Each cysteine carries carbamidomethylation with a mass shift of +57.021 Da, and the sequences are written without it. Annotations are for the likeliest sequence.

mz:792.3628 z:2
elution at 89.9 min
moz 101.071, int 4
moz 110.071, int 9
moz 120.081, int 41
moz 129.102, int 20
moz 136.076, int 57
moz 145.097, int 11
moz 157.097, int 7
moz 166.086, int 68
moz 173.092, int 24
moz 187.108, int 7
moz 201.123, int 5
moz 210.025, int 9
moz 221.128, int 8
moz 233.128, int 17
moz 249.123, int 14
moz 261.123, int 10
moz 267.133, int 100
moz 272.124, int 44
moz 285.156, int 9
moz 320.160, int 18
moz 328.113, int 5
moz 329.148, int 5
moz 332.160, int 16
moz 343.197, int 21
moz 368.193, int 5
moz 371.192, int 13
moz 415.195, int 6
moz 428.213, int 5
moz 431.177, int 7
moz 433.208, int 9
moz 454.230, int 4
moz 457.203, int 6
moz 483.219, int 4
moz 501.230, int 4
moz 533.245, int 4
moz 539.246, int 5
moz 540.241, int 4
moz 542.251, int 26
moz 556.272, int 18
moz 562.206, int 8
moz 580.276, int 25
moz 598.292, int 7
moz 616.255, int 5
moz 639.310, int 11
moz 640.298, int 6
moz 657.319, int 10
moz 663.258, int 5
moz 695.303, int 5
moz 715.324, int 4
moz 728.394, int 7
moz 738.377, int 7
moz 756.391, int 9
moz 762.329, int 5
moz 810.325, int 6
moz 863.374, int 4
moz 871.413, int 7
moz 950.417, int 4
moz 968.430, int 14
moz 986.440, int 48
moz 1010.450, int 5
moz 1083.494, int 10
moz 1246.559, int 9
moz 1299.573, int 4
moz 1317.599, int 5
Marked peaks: 166.086 (y1 +F), 267.133 (y2 +T), 501.230 (y4 +YA), 598.292 (y5 +P), 157.097 (b2 +VG), 272.124 (b3 +D), 371.192 (b4 +V), 428.213 (b5 +G), 556.272 (b6 +Q), 657.319 (b7 +T), 756.391 (b8 +V), 871.413 (b9 +D), 986.440 (b10 +D), 1083.494 (b11 +P), 1246.559 (b12 +Y), 1317.599 (b13 +A), 249.123 (y2-H2O), 320.160 (y3-H2O), 483.219 (y4-H2O), 580.276 (y5-H2O), 695.303 (y6-H2O), 810.325 (y7-H2O), 1010.450 (y9-H2O), 539.246 (b6-NH3), 639.310 (b7-H2O), 640.298 (b7-NH3), 738.377 (b8-H2O), 968.430 (b10-H2O), 1299.573 (b13-H2O), 129.102 (a2), 343.197 (a4), 728.394 (a8), 145.097 (internal AT-CO), 173.092 (internal AT), 201.123 (internal TV), 233.128 (internal PY-CO), 261.123 (internal PY), 285.156 (internal VGQ), 328.113 (internal DDP), 329.148 (internal GDVG), 332.160 (internal PYA), 431.177 (internal TVDD), 433.208 (internal PYAT), 101.071 (imm. Q), 120.081 (imm. F), 136.076 (imm. Y)
Putative peptide: VGDVGQTVDDPYATF
Chance of being right: 99%
Modifications: none | Molecular formula: C70H102N16O26 | Error: -2.6 ppm | Cleavages seen: 13 of 14 | Protein match: Cofilin-1 (CFL1, P23528) | Location: 57-71 | Neutral mass: 1582.711 Da | Order not fixed by the main ion series: V1-G2

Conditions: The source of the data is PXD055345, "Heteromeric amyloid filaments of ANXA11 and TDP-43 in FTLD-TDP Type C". This one is from Homo sapiens. Experimental condition: material: prefrontal cortex, sarkosyl-insoluble filament extract; clinical group: FTLD-TDP type C; extract: sarkosyl-insoluble, chymotrypsin digest; fraction: 1. The protease used was chymotrypsin. Acquired on Q Exactive Plus with HCD.